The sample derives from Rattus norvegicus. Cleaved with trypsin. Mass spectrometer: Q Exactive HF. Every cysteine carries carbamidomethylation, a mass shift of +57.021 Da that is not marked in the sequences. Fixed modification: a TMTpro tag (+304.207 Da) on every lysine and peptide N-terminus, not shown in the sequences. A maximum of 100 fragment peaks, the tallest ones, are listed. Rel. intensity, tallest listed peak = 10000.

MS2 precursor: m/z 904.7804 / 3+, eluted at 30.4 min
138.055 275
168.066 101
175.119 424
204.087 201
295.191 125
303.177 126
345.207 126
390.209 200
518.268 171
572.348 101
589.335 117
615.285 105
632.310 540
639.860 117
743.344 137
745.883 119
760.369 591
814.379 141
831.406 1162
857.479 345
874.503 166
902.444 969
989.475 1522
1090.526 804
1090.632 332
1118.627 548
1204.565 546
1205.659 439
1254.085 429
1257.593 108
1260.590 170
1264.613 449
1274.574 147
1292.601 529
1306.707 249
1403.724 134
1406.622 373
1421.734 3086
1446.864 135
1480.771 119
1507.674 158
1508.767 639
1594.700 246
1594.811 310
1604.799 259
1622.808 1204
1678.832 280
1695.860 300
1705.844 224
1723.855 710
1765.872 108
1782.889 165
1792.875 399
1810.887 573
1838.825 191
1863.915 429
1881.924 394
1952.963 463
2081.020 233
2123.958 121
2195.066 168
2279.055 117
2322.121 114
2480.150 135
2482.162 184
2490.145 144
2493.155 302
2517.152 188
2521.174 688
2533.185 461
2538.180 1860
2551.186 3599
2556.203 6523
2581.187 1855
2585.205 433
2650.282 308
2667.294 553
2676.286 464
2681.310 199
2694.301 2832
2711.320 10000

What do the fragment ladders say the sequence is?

Neutral mass 2711.319 Da (precursor m/z 904.7804, 3+).

Series: y; read from: C-terminus; start: water plus a proton (19.018):
y1 175.119: +156.101 = R
y2 303.177: +128.058 = Q
y3 390.209: +87.032 = S
y4 518.268: +128.059 = Q
y5 632.310: +114.042 = N
y6 760.369: +128.059 = Q
y7 831.406: +71.037 = A
y8 902.444: +71.038 = A
y9 989.475: +87.031 = S
y10 1090.526: +101.051 = T
y11 1204.565: +114.039 = N
y13 1406.622: +202.057 = a gap that may be D + S (this step gives no order)
y14 1507.674: +101.052 = T
y15 1594.700: +87.026 = S
y17 1838.825: +244.125 = a gap that may be F + P, or L/I + M (this step gives no order)
y 2123.958: +285.133 = a gap that may be E + R, or V + W (this step gives no order)
Between the last y ion and the whole peptide (MH+): 588.37 = a gap that may be Q + R, after taking off the terminal +304.21 (this step gives no order)

b ions in order from the N-terminus, measured from a proton (1.007):
b 874.503: +873.496 = a gap (residues unknown)
b 1118.627: +244.124 = a gap that may be F + P, or L/I + M (this step gives no order)
b 1205.659: +87.032 = S
b 1306.707: +101.048 = T
b 1421.734: +115.027 = D
b 1508.767: +87.033 = S
b 1622.808: +114.041 = N
b 1723.855: +101.047 = T
b 1810.887: +87.032 = S
b 1881.924: +71.037 = A
b 1952.963: +71.039 = A
b 2081.020: +128.057 = Q
b 2195.066: +114.046 = N

The steps fix [gap 588.37][gap 285.133][gap 244.124]STDSNTSAAQNQSQR, where a mass stands for residues that they leave open.

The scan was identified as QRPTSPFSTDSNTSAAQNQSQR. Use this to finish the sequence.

(tmtpro)-QR accounts for the 588.37 gap (calc. 588.367).
PTS accounts for the 285.133 gap (calc. 285.132).
PF accounts for the 244.124 gap (calc. 244.121).
Whole peptide: calculated 2711.318 Da, measured 2711.319.

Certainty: confident
Assignments:
175.119	y1
295.191	b2^2+
303.177	y2
390.209	y3
518.268	y4
572.348	b2-NH3
615.285	y5-NH3
632.310	y5
743.344	y6-NH3
745.883	b11-H2O^2+
760.369	y6
814.379	y7-NH3
831.406	y7
857.479	b5-NH3
874.503	b5
902.444	y8
989.475	y9
1090.526	y10
1090.632	a7
1118.627	b7
1204.565	y11
1205.659	b8
1274.574	y12-NH3
1306.707	b9
1403.724	b10-H2O
1406.622	y13
1421.734	b10
1480.771	a11
1507.674	y14
1508.767	b11
1594.700	y15
1594.811	a12
1604.799	b12-H2O
1622.808	b12
1695.860	a13
1705.844	b13-H2O
1723.855	b13
1782.889	a14
1792.875	b14-H2O
1810.887	b14
1838.825	y17
1863.915	b15-H2O
1881.924	b15
1952.963	b16
2081.020	b17
2123.958	y20
2195.066	b18
2521.174	b21-NH3